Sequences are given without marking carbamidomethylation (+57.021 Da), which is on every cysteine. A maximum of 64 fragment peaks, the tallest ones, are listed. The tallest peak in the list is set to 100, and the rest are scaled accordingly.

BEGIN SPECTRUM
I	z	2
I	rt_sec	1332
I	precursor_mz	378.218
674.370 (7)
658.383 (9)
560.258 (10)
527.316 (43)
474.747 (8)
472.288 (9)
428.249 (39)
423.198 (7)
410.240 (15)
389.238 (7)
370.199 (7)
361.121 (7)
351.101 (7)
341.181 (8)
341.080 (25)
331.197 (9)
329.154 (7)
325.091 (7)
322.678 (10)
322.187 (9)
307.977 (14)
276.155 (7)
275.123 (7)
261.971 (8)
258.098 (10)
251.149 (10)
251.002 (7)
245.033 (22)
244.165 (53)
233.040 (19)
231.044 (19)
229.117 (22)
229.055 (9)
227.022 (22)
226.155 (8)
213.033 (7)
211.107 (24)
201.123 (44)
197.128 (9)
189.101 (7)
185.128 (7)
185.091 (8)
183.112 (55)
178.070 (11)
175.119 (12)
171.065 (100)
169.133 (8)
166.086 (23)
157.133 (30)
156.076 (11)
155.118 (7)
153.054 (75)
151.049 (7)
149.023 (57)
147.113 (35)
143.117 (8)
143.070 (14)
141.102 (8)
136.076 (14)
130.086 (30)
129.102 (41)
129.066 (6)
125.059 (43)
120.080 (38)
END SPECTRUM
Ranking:
#1 VEVPSPK	0.98
Molecular formula: C34H58N8O11 | Cleavages seen: 5 of 6 | From protein: Enkurin (ENKUR, Q8TC29) | Measured neutral mass: 754.421 Da
Annotation:
m/z 244.165: y2+
m/z 201.123: a2+
m/z 527.316: y5+
m/z 129.102: y1-H2O+
m/z 428.249: y4+
m/z 147.113: y1+
m/z 130.086: y1-NH3+
m/z 211.107: b2-H2O+
m/z 229.117: b2+
m/z 410.240: y4-H2O+
m/z 331.197: y3+
m/z 226.155: y2-H2O+

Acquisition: The sample comes from Homo sapiens. Experimental condition: strain: hTERT ipn02.3 2lambda Schwann cell line; material: cultured Schwann cells; genotype: NF2 knockout; clone: NF2 knockout clone 3; medium: DMEM with 10% fetal bovine serum; extract: multiplexed kinase inhibitor bead (MIB) enrichment. Protease for the digest: trypsin. MS/MS on Q Exactive HF, fragmentation by HCD.